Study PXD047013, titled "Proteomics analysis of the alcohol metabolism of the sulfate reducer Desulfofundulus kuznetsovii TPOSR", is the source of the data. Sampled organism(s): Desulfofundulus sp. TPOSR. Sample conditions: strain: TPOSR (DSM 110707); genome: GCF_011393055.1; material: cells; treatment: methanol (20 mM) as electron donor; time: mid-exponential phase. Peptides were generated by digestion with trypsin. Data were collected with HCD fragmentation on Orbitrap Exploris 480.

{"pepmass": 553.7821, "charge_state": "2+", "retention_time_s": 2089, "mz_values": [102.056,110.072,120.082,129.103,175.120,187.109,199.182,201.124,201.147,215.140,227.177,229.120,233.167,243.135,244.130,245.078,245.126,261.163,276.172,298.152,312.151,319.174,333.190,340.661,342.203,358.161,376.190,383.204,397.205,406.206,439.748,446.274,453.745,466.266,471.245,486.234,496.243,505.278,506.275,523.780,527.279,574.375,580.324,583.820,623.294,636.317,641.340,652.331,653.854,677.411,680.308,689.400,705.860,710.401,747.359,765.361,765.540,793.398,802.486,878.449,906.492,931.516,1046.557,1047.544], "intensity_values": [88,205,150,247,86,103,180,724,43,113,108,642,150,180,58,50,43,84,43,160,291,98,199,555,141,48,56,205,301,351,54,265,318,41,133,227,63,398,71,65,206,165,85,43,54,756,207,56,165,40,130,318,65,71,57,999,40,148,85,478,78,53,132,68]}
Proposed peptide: DLLEMVSGSR
Est. probability: 99%
Also possible: none found
Modifications: none
Theoretical neutral mass: 1105.5438 Da
Error: +5.3 ppm
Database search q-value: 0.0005
Termini: one end was not made by the enzyme
Order not shown by the fragments: D1-L2, G8-S9
Marked peaks:
765.361  y7+
636.317  y6+
201.124  a2+
229.120  b2+
878.449  y8+
505.278  y5+
406.206  y4+
199.182  internal LL-CO
243.135  internal LE
342.203  b3+
471.245  b4+
215.140  internal LE-CO
227.177  internal LL
187.109  internal VS
319.174  y3+
102.056  E immonium
175.120  y1+
244.130  internal VSG
747.359  y7-H2O+
245.126  y2-NH3+